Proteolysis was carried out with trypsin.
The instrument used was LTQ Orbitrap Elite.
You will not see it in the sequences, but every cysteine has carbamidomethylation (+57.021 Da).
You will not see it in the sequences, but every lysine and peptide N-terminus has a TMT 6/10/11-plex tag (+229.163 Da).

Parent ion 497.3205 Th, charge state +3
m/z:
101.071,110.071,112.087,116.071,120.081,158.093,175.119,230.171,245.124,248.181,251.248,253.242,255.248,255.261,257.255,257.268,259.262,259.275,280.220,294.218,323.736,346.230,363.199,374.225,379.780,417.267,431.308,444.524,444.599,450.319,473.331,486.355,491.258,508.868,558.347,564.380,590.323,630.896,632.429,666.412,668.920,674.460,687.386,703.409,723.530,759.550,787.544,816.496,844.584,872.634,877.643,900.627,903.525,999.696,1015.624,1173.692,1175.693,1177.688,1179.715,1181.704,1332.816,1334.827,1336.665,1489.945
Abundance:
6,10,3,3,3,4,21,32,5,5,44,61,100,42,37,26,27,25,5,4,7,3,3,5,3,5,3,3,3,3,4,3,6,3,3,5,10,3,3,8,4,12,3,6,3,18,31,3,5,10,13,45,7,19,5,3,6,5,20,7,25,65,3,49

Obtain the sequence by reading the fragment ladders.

Neutral precursor mass: 1488.940 Da, from m/z 497.3205 at charge 3+.

y series (read from the C-terminus; start 19.018, water plus a proton):
y1 175.119: +156.101 = R
y3 363.199: +188.080 = a gap that could be G + M, or S + T
y4 491.258: +128.059 = Q
y5 590.323: +99.065 = V
y6 703.409: +113.086 = L/I
y7 816.496: +113.087 = L/I
y8 903.525: +87.029 = S
Spacing between the final y ion and MH+: 586.42 = K(+229.16) with the terminal +229.16

b ladder from the N-terminus, baseline proton = 1.007:
b2 674.460: +673.453 = a gap that could be K(+229.16) + S, after taking off the terminal +229.16
b3 787.544: +113.084 = L/I
b4 900.627: +113.083 = L/I
b5 999.696: +99.069 = V

So far the sequence reads KSLLVQ[gap 188.080]R, with masses in place of the unread parts. Each L may be isoleucine.

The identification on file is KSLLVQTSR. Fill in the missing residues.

188.080 Da is TS, whose residues add up to 188.080.
The whole peptide comes to 1488.939 Da, against 1488.940 measured.

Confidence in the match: 99%
Matched peaks:
y1+: 175.12
y3+: 363.20
y4+: 491.26
y5+: 590.32
y6+: 703.41
y7+: 816.50
y8+: 903.53
b1++: 294.22
b2+: 674.46
b3+: 787.54
b4+: 900.63
b5+: 999.70
b6++: 564.38
y1-NH3+: 158.09
y2-NH3+: 245.12
a3+: 759.55
a4+: 872.63
prec+: 1489.95
imm. Q: 101.07
imm. R-NH3: 112.09
cleaved tag: 230.17